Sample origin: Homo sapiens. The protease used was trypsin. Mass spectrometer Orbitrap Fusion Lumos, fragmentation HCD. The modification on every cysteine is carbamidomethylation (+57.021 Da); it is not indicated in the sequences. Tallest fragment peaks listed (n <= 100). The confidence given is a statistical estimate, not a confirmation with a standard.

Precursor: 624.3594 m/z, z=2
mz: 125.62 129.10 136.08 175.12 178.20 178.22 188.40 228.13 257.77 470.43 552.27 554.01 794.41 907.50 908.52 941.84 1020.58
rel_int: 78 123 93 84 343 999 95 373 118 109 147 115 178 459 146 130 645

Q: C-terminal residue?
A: Arginine (R).

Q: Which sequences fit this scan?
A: VQILK(+114.04)DYVR, high

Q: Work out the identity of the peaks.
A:
136.08,immonium Y
175.12,y1
228.13,b2
552.27,y4
794.41,y5
907.50,y6
1020.58,y7

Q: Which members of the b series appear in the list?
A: b2.

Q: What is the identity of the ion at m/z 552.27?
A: Peak m/z 552.27 -> y4: the last 4 residues (DYVR), charge 1+.